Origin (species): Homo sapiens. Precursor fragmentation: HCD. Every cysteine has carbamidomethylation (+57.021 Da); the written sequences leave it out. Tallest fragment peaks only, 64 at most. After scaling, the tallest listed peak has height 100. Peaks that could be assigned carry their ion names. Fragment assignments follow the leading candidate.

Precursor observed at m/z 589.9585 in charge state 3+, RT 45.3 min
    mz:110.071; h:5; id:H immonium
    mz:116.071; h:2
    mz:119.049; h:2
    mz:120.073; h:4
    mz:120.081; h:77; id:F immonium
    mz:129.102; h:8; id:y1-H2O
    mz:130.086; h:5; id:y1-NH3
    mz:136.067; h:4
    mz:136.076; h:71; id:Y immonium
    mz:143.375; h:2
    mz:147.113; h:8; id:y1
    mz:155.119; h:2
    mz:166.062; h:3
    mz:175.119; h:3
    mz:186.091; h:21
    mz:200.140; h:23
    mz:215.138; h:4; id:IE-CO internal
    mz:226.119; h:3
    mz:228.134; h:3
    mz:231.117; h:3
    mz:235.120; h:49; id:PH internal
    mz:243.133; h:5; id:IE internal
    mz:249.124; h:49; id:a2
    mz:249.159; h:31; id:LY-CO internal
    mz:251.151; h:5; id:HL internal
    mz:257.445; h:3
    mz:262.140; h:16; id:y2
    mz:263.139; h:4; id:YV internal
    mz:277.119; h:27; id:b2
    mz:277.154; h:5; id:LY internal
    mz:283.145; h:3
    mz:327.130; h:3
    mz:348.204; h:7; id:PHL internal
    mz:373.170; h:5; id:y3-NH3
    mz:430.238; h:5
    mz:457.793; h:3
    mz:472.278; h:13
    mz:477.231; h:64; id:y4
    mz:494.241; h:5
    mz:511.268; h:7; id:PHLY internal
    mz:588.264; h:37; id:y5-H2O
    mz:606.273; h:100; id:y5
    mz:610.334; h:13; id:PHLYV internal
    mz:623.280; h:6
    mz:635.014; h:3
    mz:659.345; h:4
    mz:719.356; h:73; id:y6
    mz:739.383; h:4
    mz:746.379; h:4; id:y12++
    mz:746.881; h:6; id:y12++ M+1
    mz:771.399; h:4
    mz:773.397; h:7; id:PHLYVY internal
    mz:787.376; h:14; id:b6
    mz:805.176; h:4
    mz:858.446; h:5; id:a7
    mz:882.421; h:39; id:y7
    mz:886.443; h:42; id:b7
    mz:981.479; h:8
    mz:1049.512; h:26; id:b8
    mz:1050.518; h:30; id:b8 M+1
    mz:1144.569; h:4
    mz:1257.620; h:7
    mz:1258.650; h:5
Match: FEPHLYVYIESQDK
Confidence in the match: high, 99%
Elemental formula: C83H118N18O25
Bond coverage: 8 of 13
Source protein: Vacuolar protein sorting-associated protein 53 homolog (VPS53, Q5VIR6)
Location: 425-438